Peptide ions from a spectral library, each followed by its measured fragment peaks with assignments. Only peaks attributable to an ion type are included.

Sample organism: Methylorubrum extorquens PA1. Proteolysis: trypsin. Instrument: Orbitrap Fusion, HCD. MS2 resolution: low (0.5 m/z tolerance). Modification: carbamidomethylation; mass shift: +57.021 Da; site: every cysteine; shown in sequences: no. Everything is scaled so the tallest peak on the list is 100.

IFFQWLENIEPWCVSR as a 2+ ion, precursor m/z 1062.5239
[261.08,50] b2; [262.18,19] y2; [361.25,12] y3
[536.24,7] b4; [707.53,8] y5; [722.43,9] b5
[804.46,100] y6; [805.42,27] y6 iso1; [933.52,60] y7
[964.57,8] b7; [1046.72,19] y8; [1047.90,9] y8 iso1
[1053.63,13] precursor-H2O 2+; [1160.67,19] y9; [1289.70,35] y10
[1290.70,13] y10 iso1; [1402.83,13] y11; [1403.79,7] y11 iso1
[1588.86,13] y12
Estimated confidence: 0.99

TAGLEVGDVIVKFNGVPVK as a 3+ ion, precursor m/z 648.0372
[120.16,61] imm F; [145.19,93] a2; [173.11,73] b2
[230.12,28] b3; [343.18,38] y3 or b4; [454.24,35] b5-H2O
[472.23,26] b5; [590.77,41] y17 3+; [686.53,100] y13 2+
[735.97,69] y14 2+; [760.30,24] y7; [800.63,82] y15 2+ or b16 2+
[856.96,39] y16 2+; [885.59,90] y17 2+; [1100.76,26] y10
Estimated confidence: 0.98

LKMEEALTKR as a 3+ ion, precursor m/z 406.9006
[175.15,100] y1; [303.17,28] y2; [404.24,56] y3
[414.86,39] y7-H2O 2+; [489.20,67] y8 2+; [517.36,42] y4
[518.50,12] y4 iso1; [553.32,28] y9 2+; [588.51,39] y5
[589.35,18] y5 iso1; [702.51,8] b6; [717.56,54] y6
[718.51,23] y6 iso1; [846.57,57] y7; [847.51,29] y7 iso1
[977.64,28] y8
Estimated confidence: 0.99

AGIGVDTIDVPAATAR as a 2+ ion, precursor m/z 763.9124
[129.23,17] b2; [157.22,9] y1-H2O; [175.03,14] y1
[271.21,10] a4; [299.19,47] b4; [347.42,11] y3
[370.27,39] a5; [398.28,21] b5; [485.35,9] a6
[513.35,17] b6; [586.31,99] y6; [587.42,9] y6 iso1
[596.28,19] b7-H2O; [685.36,44] y7; [686.50,12] y7 iso1
[727.27,6] b8; [755.17,10] precursor-H2O 2+; [800.57,100] y8
[801.49,33] y8 iso1; [913.65,41] y9; [914.57,9] y9 iso1
[923.46,7] b10-H2O; [1014.68,48] y10; [1015.64,15] y10 iso1
[1129.68,65] y11; [1130.58,18] y11 iso1; [1228.71,7] y12
[1285.74,13] y13
Estimated confidence: 0.99

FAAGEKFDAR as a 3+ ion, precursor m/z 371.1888
[120.16,100] imm F; [175.12,14] y1; [191.09,22] a2
[219.06,6] b2; [246.13,60] y2; [318.81,7] y5 2+
[361.15,8] y3; [362.19,2] y3 iso1; [383.35,3] y6 2+
[411.97,15] y7 2+; [447.41,8] y8 2+; [508.22,19] y4
[509.17,6] y4 iso1; [636.38,10] y5; [637.43,4] y5 iso1
[765.49,2] y6; [766.57,1] y6 iso1; [822.54,6] y7
[823.47,3] y7 iso1
Estimated confidence: 0.99

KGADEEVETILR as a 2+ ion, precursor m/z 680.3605
[175.17,13] y1; [186.14,7] b2; [229.22,7] a3
[240.14,9] b3-NH3; [257.07,9] b3; [372.15,35] b4
[501.39,5] b5; [502.41,21] y4; [630.23,9] b6
[631.23,39] y5; [671.71,72] precursor-H2O 2+; [730.49,36] y6
[731.38,6] y6 iso1; [859.58,36] y7; [959.46,4] b9
[988.58,40] y8; [989.64,9] y8 iso1; [1072.59,13] b10
[1103.58,13] y9; [1104.68,5] y9 iso1; [1167.64,7] b11-H2O
[1174.57,30] y10; [1175.67,10] y10 iso1; [1213.72,5] y11-H2O
[1231.68,100] y11; [1232.69,48] y11 iso1
Estimated confidence: 0.99